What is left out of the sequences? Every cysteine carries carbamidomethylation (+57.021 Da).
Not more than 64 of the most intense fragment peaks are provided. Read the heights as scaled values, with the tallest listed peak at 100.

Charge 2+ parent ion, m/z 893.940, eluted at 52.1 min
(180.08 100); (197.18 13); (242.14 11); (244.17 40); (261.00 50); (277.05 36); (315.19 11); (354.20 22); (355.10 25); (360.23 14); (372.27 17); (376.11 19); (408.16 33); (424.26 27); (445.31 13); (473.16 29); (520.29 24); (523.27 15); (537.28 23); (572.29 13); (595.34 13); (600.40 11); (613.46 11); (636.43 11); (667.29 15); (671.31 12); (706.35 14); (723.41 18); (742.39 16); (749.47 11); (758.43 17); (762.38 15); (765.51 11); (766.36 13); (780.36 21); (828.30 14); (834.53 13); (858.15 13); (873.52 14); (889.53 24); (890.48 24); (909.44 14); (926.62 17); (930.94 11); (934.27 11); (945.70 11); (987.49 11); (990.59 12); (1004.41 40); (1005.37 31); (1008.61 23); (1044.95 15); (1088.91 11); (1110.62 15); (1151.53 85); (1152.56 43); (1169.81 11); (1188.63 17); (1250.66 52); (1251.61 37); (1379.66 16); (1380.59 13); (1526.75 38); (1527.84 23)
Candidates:
* LM(ox)FEVFDFEQIQPK (confident, 99%)
Mods: oxidation on M2; Elemental formula: C84H123N17O24S; Matched intensity: 50%; Bond coverage: 10 of 13; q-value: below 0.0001; Precursor neutral mass: 1785.865 Da; Residues whose order the peaks leave open: L1-M2, Q10-I11, P13-K14
Annotated peaks:
y2: 244.17
b2: 261.00
y3-H2O: 354.20
y3-NH3: 355.10
y3: 372.27
b3: 408.16
y7^2: 445.31
b4: 537.28
y5-H2O: 595.34
y5: 613.46
b5: 636.43
y6: 742.39
b6-NH3: 766.36
y7: 889.53
y8-NH3: 987.49
y8: 1004.41
y8 isotope: 1005.37
y9: 1151.53
y9 isotope: 1152.56
y10: 1250.66
y10 isotope: 1251.61
y11: 1379.66
y11 isotope: 1380.59
y12: 1526.75
y12 isotope: 1527.84

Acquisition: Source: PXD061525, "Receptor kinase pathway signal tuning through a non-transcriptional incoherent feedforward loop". Sample species: Arabidopsis thaliana. Recorded for this sample: treatment: CLE45 peptide; material: roots; dose: 20 nM; time: 3 h treatment; extract: anti-GFP immunoprecipitate, gel lane 15-250 kDa. Enzymatic digestion was performed using trypsin. The spectra were recorded on Orbitrap Fusion. Fragment tolerance: 0.5 m/z.